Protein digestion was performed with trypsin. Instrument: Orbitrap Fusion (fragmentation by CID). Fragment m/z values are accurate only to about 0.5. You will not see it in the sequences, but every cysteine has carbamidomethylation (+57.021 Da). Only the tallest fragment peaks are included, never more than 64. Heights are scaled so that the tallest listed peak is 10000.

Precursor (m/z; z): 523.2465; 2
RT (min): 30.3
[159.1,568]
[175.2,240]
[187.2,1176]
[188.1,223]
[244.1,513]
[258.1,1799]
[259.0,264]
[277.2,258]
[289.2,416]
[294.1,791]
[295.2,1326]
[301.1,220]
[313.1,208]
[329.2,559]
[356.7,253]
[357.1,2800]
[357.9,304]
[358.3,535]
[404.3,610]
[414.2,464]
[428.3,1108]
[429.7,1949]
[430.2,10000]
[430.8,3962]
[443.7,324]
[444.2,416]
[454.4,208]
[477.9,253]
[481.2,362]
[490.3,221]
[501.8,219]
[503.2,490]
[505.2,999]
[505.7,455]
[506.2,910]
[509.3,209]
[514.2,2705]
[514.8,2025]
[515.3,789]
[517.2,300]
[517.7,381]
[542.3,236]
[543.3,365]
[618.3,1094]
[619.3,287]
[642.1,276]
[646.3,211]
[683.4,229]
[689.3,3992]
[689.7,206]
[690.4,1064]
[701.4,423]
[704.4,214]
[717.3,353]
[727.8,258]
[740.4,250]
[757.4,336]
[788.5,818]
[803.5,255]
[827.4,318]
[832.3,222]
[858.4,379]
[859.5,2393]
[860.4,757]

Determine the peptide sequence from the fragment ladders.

The precursor ion (m/z 523.2465, charge 2+) has a neutral mass of 1044.478 Da.

Beginning at water plus a proton (19.018), read the y ions from the C-terminus:
y1 175.2: +156.2 = R
y(n) 289.2: +114.0 = possibly N, or G + G
y(n) 404.3: +115.1 = D
y(n) 618.3: +214.0 = a gap consistent with D + V, or L/I + T
y(n) 689.3: +71.0 = A
y(n) 788.5: +99.2 = V
y(n) 859.5: +71.0 = A
Spacing between the final y ion and MH+: 186.0 = a gap consistent with W, or A + D, or E + G, or S + V

b ladder, read from the N-terminal end, beginning with a proton (1.007):
b(n) 187.2: +186.2 = a gap consistent with W, or A + D, or E + G, or S + V
b(n) 258.1: +70.9 = A
b(n) 357.1: +99.0 = V
b(n) 428.3: +71.2 = A
b(n) 543.3: +115.0 = D
b(n) 757.4: +214.1 = a gap consistent with D + V, or L/I + T
Last b ion to whole peptide (MH+, less water): 270.1 = a gap consistent with N + R

From b 543.3, y 404.3 and the neutral mass: 98.9 = V

Sequence with mass gaps: [gap 186.2]AVADVD[gap 114.0]R.

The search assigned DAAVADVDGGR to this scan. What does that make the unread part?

DA weighs 186.064, for the gap of 186.2.
GG weighs 114.043, for the gap of 114.0.
Peptide mass: 1044.484 Da (calculated).

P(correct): 0.99
Ion assignments:
- 430.2: y9^2+
- 689.3: y7
- 357.1: b4
- 514.2: precursor-H2O^2+
- 859.5: y9
- 258.1: b3
- 187.2: b2
- 428.3: b5
- 618.3: y6
- 788.5: y8
- 860.4: y9 isotope
- 404.3: y4
- 159.1: a2
- 329.2: a4
- 289.2: y3
- 543.3: b6
- 757.4: b8
- 357.9: b4 isotope
- 619.3: y6 isotope
- 175.2: y1